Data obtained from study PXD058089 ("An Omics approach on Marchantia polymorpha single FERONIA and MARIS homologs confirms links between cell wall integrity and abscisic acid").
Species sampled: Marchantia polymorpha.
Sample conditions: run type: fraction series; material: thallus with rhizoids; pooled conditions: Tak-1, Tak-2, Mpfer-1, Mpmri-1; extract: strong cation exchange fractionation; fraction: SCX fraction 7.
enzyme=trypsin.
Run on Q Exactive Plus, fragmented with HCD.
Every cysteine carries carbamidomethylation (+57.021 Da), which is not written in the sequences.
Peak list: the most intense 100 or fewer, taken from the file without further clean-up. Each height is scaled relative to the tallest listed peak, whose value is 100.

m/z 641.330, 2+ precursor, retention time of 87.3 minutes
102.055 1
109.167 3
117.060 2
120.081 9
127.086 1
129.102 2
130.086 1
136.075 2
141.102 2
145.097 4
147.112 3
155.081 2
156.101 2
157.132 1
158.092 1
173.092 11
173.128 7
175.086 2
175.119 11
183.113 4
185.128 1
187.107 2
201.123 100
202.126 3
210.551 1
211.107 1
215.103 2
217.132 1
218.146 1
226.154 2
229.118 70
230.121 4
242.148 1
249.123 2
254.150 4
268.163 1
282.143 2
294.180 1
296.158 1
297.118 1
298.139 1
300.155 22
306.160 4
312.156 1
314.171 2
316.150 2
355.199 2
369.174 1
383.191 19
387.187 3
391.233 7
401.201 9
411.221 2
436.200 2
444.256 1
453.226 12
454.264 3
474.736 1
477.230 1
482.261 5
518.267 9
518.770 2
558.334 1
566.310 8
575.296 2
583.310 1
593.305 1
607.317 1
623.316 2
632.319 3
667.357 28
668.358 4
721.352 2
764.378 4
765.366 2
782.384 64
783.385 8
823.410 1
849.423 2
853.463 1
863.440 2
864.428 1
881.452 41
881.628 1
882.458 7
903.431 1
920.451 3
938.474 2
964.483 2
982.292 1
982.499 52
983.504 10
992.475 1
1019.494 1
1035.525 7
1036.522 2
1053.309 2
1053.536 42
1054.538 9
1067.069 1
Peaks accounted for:
y1 +R 175.119
y2 +M 306.160
y3 +F 453.226
y4 +I 566.310
y5 +T 667.357
y6 +D 782.384
y7 +V 881.452
y8 +T 982.499
y9 +A 1053.536
b2 +DL 229.118
b3 +A 300.155
b4 +T 401.201
y1-NH3 158.092
y3-NH3 436.200
y6-H2O 764.378
y7-H2O 863.440
y7-NH3 864.428
y8-H2O 964.483
y9-H2O 1035.525
y9-H2O++ 518.267
y10-NH3++ 575.296
b2-H2O 211.107
b3-H2O 282.143
b4-H2O 383.191
b5-H2O 482.261
a2 201.123
precursor-H2O++ 632.319
int. AT-CO 145.097
int. AT-H2O 155.081
int. LA-CO 157.132
int. AT 173.092
int. LA 185.128
int. VD-CO 187.107
int. VD 215.103
int. TVD-H2O 298.139
int. TVD 316.150
int. ATVD 387.187
int. DTIF 477.230
imm F 120.081
a2 13C 202.126
b2 13C 230.121
y9-H2O++ 13C 518.770
y5 13C 668.358
y6 13C 783.385
y7 13C 882.458
y8 13C 983.504
y9-H2O 13C 1036.522
y9 13C 1054.538
Candidate peptides:
- DLATVDTIFMR (firm, 99%)
Formula: C56H92N14O18S
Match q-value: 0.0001
Order not shown by the fragments: D1-L2
Looks chimeric with: LDGATVAEFVAQNYTAPR, charge 3, m/z 641.66; its peaks: y4 444.256, y5 607.317, y7 849.423, y8 920.451